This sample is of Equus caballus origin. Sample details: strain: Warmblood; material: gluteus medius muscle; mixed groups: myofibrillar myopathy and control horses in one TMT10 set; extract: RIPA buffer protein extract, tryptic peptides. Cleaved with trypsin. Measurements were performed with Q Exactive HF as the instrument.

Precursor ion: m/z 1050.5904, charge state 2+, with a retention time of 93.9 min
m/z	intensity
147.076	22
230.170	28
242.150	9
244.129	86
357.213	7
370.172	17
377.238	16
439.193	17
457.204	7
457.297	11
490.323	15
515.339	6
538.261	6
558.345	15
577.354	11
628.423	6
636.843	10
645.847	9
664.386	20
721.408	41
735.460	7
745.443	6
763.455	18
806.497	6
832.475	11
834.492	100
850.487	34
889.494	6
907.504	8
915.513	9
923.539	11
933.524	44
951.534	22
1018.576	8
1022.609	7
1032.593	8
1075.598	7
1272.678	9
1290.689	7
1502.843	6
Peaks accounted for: 147.076 -> y1, 230.170 -> whole tag, 242.150 -> int LQ, 244.129 -> y2, 357.213 -> y3, 370.172 -> int PSGQ, 457.204 -> int PSGQS, 457.297 -> b2, 558.345 -> b3, 721.408 -> b4, 806.497 -> a5, 834.492 -> b5, 1018.576 -> b7, 1075.598 -> b8, 1272.678 -> b10-H2O, 1290.689 -> b10, 1502.843 -> b12
Sequences that fit:
1. (tmt)-NITYLPSGQSVLLQLPQ, probability 0.99
Theoretical neutral mass: 2099.1829 Da
Precursor error: -7.9 ppm
Bonds covered: 11 of 16
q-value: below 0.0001
Protein match: Prohibitin (PHB1, A0A3Q2H5B0)
Species: Equus caballus
Order taken from the database: N1-I2, P6-S7, Q9-S10, V11-L12, L13-Q14